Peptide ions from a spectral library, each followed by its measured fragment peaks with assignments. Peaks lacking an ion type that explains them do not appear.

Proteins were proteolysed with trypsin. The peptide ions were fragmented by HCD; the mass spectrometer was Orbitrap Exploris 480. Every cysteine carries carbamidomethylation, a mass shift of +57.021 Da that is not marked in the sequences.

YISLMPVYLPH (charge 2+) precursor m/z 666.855
1056.546	10 = y9
856.430	6 = y7
804.431	5 = b7
725.398	30 = y6
628.348	2 = y5
576.322	2 = y10-H2O 2+
570.327	3 = internal PVYLP
529.281	7 = y4
491.233	4 = internal MPVY
473.276	15 = internal PVYL
459.260	11 = b4-H2O
429.215	3 = internal SLMP
366.215	9 = y3
364.187	20 = b3
363.203	7 = y6 2+
360.192	37 = internal PVY
346.176	35 = b3-H2O
332.163	5 = internal SLM
328.169	3 = internal MPV
314.206	2 = internal ISL
296.196	6 = internal ISL-H2O
277.154	33 = b2
253.129	100 = y2
249.159	89 = a2
235.119	34 = y2-H2O
201.123	18 = internal IS
197.129	14 = internal PV
173.128	11 = internal IS-CO
169.133	10 = internal PV-CO
156.077	29 = y1
136.076	94 = Y immonium
Est. probability: 99%

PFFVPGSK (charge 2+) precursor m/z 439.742
781.427	16 = y7
634.356	15 = y6
491.267	2 = b4
487.286	10 = y5
463.273	2 = a4
392.197	9 = b3
388.219	100 = y4
370.209	10 = y4-H2O
295.145	7 = internal FF
291.166	6 = y3
267.150	4 = internal FF-CO
245.128	22 = b2
242.114	6 = internal PGS
234.145	9 = y2
217.134	49 = a2
216.137	4 = y2-H2O
197.128	16 = internal VP
169.134	2 = internal VP-CO
155.082	4 = internal PG
147.113	10 = y1
130.086	8 = y1-NH3
129.102	16 = y1-H2O
120.081	31 = F immonium
Est. probability: 99%